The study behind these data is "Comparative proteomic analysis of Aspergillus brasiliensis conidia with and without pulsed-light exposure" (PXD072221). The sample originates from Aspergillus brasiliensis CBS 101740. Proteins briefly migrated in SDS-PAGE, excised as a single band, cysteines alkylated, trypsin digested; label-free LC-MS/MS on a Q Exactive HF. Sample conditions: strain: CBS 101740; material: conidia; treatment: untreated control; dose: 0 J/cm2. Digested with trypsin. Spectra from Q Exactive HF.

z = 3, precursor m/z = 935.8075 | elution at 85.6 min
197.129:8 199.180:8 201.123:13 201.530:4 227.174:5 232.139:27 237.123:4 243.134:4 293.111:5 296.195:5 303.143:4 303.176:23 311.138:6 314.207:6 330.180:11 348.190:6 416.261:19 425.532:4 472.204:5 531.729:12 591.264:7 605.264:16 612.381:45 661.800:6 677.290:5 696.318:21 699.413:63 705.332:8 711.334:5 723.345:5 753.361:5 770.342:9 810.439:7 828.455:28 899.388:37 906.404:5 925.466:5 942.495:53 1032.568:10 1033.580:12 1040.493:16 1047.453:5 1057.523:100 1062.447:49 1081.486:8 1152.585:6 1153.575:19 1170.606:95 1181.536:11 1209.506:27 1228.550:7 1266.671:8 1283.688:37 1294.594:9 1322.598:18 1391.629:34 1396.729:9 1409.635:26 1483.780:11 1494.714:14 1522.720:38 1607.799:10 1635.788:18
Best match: YRGETYEYFLSLILDNESPVLAGR
Assignment confidence: very strong, 99%
Modified residues: none
Error: -0.5 ppm
Source protein: Acetoacetate decarboxylase (ASPBRDRAFT_666359, A0A1L9U340)
Species: Aspergillus brasiliensis
Precursor neutral mass: 2804.401 Da
Annotated peaks:
197.129 8 int(PV)
199.180 8 int(LI-CO)
201.123 13 int(LS)
201.530 4 ?
227.174 5 int(LI)
232.139 27 y(2)
237.123 4 ?
243.134 4 ?
293.111 5 int(YE)
296.195 5 int(LSL-H2O)
303.143 4 b(2)-NH3
303.176 23 y(3)
311.138 6 int(YF)
314.207 6 int(LSL)
330.180 11 int(FLS-H2O)
348.190 6 int(FLS)
416.261 19 y(4)
425.532 4 ?
472.204 5 int(LDNE)
531.729 12 b(8)^2
591.264 7 ?
605.264 16 b(9)^2
612.381 45 y(6)
661.800 6 b(10)^2
677.290 5 ?
696.318 21 b(11)-H2O^2
699.413 63 y(7)
705.332 8 ?
711.334 5 ?
723.345 5 ?
753.361 5 ?
770.342 9 b(6)
810.439 7 y(8)-H2O
828.455 28 y(8)
899.388 37 b(7)
906.404 5 ?
925.466 5 y(9)-NH3
942.495 53 y(9)
1032.568 10 ?
1033.580 12 ?
1040.493 16 y(10)-NH3
1047.453 5 ?
1057.523 100 y(10)
1062.447 49 b(8)
1081.486 8 ?
1152.585 6 y(11)-H2O
1153.575 19 y(11)-NH3
1170.606 95 y(11)
1181.536 11 ?
1209.506 27 b(9)
1228.550 7 ?
1266.671 8 y(12)-NH3
1283.688 37 y(12)
1294.594 9 ?
1322.598 18 b(10)
1391.629 34 b(11)-H2O
1396.729 9 ?
1409.635 26 b(11)
1483.780 11 ?
1494.714 14 a(12)
1522.720 38 b(12)
1607.799 10 a(13)
1635.788 18 b(13)